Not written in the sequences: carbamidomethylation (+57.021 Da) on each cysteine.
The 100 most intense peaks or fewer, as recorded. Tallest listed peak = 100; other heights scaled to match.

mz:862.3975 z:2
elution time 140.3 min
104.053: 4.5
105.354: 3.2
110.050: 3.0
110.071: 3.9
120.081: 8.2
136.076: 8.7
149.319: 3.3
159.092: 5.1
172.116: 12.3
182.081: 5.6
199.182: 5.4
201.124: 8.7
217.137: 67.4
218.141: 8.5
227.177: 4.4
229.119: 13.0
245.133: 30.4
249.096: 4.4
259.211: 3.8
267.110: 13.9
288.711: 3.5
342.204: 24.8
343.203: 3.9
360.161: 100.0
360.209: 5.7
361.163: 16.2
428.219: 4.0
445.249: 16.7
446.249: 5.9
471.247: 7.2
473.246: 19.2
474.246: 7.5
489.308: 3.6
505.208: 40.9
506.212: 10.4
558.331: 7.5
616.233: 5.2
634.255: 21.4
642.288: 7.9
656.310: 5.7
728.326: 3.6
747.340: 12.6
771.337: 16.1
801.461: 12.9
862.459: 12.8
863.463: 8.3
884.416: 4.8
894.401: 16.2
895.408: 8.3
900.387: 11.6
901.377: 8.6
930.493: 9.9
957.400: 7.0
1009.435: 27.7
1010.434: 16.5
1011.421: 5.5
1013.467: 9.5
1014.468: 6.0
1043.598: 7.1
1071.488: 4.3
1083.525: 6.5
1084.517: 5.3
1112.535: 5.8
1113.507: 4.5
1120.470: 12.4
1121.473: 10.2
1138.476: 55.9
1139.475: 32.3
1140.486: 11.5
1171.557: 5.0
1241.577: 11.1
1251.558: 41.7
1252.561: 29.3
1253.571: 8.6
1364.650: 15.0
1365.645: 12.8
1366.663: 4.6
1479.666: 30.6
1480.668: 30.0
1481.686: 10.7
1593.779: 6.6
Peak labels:
104.05 → M immonium
110.07 → H immonium
120.08 → F immonium
136.08 → Y immonium
182.08 → y1
199.18 → LL-CO internal
201.12 → LD-CO internal
217.14 → a2
218.14 → a2+i
227.18 → LL internal
229.12 → LD internal
245.13 → b2
267.11 → EH internal
342.20 → LDL internal
360.16 → b3
361.16 → b3+i
445.25 → a4
446.25 → a4+i
471.25 → DLLE internal
473.25 → b4
474.25 → b4+i
505.21 → y4
506.21 → y4+i
616.23 → y5-H2O
634.26 → y5
747.34 → y6
894.40 → y7
895.41 → y7+i
1009.44 → y8
1010.43 → y8+i
1120.47 → y9-H2O
1121.47 → y9-H2O+i
1138.48 → y9
1139.48 → y9+i
1140.49 → y9+2i
1251.56 → y10
1252.56 → y10+i
1253.57 → y10+2i
1364.65 → y11
1365.65 → y11+i
1479.67 → y12
1480.67 → y12+i
ID: MLDLLEDFLEHEGY (high)
Modifications: none | Elemental formula: C78H114N16O26S | Monoisotopic mass: 1722.7811 Da | Share of listed intensity explained: 76% | Taxon: Homo sapiens | Precursor neutral mass: 1722.780 Da | Cleavage: one end was not made by the enzyme | Residues the ladder does not order: M1-L2, H11-G13

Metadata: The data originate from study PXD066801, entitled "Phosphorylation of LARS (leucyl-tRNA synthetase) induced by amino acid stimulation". The sample was sourced from Homo sapiens. Conditions of this sample: strain: HEK293T; material: cells; genotype: overexpression of FLAG-tagged LARS; extract: anti-FLAG affinity purification, in-gel digest of LARS band. Digestion enzyme: trypsin. Recorded on Orbitrap Eclipse.